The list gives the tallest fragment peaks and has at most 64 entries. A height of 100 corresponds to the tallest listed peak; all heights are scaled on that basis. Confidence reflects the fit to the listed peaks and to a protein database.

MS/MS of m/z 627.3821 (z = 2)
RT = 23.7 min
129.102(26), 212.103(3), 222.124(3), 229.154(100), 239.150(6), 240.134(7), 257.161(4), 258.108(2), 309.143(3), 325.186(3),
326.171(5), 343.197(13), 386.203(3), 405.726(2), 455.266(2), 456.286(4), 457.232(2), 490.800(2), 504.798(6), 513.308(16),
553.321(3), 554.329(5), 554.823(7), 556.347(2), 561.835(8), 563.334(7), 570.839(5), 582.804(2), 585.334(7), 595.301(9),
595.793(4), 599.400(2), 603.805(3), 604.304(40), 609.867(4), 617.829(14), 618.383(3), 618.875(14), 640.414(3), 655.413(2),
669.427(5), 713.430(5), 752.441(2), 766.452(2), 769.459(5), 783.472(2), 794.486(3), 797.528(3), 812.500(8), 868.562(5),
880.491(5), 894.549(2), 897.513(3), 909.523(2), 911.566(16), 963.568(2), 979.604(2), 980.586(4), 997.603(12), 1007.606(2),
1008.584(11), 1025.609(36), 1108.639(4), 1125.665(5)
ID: KQEAKKVVNPL
Conf.: firm
Alternatives: none
Modifications: none; Theoretical neutral mass: 1252.7503 Da; Matched intensity: 66%; Protein: Large ribosomal subunit protein eL8 (RPL7A, P62424); Specificity: one end was not made by the enzyme; Order taken from the database: none
Explained peaks:
int. NP	212.103
y2	229.154
b2-H2O	239.150
b2-NH3	240.134
b2	257.161
int. QE	258.108
y3-H2O	325.186
y3-NH3	326.171
y3	343.197
b3	386.203
b8²⁺	456.286
b9-NH3²⁺	504.798
b9²⁺	513.308
b10-NH3²⁺	553.321
y10-H2O²⁺	554.329
y10-NH3²⁺	554.823
b10²⁺	561.835
y10²⁺	563.334
b5	585.334
precursor-H2O²⁺	618.383
y6	669.427
b6	713.430
b7-H2O	794.486
y7	797.528
b7	812.500
y8	868.562
b8	911.566
y9-NH3	980.586
y9	997.603
b9-H2O	1007.606
b9-NH3	1008.584
b9	1025.609
y10-NH3	1108.639
y10	1125.665

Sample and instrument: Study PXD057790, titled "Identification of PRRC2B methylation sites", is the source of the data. The sample originates from Homo sapiens. Sample conditions: strain: HEK 293T; extract: chymotrypsin digest. The protease here was chymotrypsin. Spectra were acquired by HCD fragmentation; the instrument was Q Exactive.